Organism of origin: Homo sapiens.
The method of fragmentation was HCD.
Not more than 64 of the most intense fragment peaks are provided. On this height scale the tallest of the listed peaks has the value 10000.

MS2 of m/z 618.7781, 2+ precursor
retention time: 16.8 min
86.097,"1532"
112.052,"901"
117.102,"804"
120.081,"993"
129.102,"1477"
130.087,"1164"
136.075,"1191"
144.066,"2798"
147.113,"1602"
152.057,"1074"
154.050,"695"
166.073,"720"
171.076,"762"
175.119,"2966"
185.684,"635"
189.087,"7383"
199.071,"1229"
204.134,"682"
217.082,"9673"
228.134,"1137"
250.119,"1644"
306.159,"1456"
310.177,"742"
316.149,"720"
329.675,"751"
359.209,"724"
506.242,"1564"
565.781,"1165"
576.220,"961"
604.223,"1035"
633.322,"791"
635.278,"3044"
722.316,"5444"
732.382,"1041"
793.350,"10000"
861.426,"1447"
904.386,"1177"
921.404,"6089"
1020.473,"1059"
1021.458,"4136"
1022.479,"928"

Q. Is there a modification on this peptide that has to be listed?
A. No, none.

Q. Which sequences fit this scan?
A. SEVQASEAEMR, 0.99

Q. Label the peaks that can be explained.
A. 175.119 -> y1; 189.087 -> a2; 199.071 -> b2-H2O; 217.082 -> b2; 228.134 -> int(VQ); 306.159 -> y2; 316.149 -> b3; 506.242 -> y4; 635.278 -> y5; 722.316 -> y6; 793.350 -> y7; 904.386 -> y8-NH3; 921.404 -> y8; 1020.473 -> y9

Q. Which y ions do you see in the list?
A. y1, y2, y4, y5, y6, y7, y8 and y9.